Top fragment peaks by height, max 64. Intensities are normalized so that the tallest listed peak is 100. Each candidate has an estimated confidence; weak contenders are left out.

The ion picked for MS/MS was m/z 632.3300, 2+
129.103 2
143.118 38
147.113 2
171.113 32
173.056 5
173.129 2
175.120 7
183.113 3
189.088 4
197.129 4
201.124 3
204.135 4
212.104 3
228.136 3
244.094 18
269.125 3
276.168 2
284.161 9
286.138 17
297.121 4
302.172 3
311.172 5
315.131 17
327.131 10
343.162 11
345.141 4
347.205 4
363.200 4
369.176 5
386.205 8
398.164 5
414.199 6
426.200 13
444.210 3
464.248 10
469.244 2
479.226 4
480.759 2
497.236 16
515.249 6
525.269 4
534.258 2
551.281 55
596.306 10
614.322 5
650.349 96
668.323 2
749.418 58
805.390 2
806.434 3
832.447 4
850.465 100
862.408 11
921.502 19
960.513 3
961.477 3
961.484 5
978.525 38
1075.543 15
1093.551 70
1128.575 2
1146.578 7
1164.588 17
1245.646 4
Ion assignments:
- y1, 175.120
- y2, 276.168
- y3, 363.200
- y4, 464.248
- y5, 551.281
- y6, 650.349
- y7, 749.418
- y8, 850.465
- y9, 921.502
- y10, 978.525
- y11, 1093.551
- y12, 1164.588
- b2, 171.113
- b3, 286.138
- b4, 343.162
- b5, 414.199
- b6, 515.249
- b7, 614.322
- y5-NH3, 534.258
- y8-H2O, 832.447
- y10-H2O, 960.513
- y10-H2O^2, 480.759
- y11-H2O, 1075.543
- y12-H2O, 1146.578
- b6-H2O, 497.236
- b7-H2O, 596.306
- a2, 143.118
- a5, 386.205
- int(DG), 173.056
- int(TV-CO), 173.129
- int(TV-H2O), 183.113
- int(ST), 189.088
- int(TV), 201.124
- int(ADG), 244.094
- int(ADGA), 315.131
- int(DGAT), 345.141
Match: VADGATVVSTSTR - almost certain
Modifications: none
Precursor mass error: -0.9 ppm
Bonds covered: 12 of 12
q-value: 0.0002
Precursor neutral mass: 1262.645 Da
Order not shown by the fragments: none

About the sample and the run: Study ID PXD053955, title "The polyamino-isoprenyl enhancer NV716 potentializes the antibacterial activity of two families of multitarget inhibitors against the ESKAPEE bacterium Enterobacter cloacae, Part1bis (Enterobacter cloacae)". Derived from Enterobacter cloacae. The sample: strain: ATCC 23355; material: cell lysate; extract: streptavidin enrichment of click-labelled proteins. The peptides result from digestion with trypsin. Data were collected on Q Exactive Plus. The software merged each recognised isotope cluster into one peak at charge 1.